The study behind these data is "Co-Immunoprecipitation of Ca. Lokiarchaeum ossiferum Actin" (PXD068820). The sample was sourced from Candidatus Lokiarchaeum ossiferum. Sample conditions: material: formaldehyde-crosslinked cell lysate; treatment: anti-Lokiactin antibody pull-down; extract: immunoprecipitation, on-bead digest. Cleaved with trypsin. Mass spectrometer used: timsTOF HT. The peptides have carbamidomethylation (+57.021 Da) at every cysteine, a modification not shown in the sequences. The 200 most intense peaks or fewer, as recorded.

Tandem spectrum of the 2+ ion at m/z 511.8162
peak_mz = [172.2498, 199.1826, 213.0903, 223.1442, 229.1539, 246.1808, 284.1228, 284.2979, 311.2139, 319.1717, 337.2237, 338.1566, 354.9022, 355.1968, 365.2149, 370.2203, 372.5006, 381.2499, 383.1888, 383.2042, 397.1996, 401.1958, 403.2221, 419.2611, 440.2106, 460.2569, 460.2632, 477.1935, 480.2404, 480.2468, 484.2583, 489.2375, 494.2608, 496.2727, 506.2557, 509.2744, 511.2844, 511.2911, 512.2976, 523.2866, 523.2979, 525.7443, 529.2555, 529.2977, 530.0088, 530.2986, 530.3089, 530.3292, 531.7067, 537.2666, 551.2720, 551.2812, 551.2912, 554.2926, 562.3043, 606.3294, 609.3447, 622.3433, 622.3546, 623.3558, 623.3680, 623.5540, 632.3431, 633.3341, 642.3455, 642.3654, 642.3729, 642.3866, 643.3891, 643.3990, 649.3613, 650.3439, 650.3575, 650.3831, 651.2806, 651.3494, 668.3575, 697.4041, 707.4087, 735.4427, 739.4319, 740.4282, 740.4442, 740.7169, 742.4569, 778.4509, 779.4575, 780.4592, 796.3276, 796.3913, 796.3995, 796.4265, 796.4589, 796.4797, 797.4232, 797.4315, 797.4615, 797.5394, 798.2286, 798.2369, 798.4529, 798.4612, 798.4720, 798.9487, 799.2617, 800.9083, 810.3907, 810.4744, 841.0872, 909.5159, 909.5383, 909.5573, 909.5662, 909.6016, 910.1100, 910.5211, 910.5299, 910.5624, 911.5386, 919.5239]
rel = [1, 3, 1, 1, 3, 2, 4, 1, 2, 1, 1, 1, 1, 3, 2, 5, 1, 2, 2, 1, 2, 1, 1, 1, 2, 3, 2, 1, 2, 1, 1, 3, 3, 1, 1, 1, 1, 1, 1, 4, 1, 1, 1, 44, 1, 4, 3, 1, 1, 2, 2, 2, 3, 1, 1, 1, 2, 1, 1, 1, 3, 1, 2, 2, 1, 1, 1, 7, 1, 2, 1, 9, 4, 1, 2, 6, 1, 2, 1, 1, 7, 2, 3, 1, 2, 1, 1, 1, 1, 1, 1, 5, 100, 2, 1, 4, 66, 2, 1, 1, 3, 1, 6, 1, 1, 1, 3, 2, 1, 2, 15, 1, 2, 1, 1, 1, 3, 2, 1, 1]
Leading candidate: IIGPLPDAVK
P(correct): 0.99
PTMs: none | Chemical formula: C48H83N11O13 | Calculated mass: 1021.6172 Da | Share of listed intensity explained: 47% | Cleavages seen: 6 of 9 | Taxon: Candidatus Lokiarchaeum | Measured neutral mass: 1021.618 Da
Peak labels:
| m/z | ion |
|---|---|
| 246.1808 | y2 |
| 529.2977 | y5 |
| 642.3866 | y6 |
| 739.4319 | y7 |
| 370.2203 | y7^2 |
| 796.4589 | y8 |
| 909.5383 | y9 |
| 381.2499 | b4 |
| 229.1539 | y2-NH3 |
| 778.4509 | y8-H2O |
| 199.1826 | a2 |
| 284.1228 | int(PDA) |
| 365.2149 | int(GPLP) |
| 383.1888 | int(PDAV) |
| 494.2608 | int(PLPDA) |
| 530.2986 | y5 M+1 |
| 643.3891 | y6 M+1 |
| 779.4575 | y8-H2O M+1 |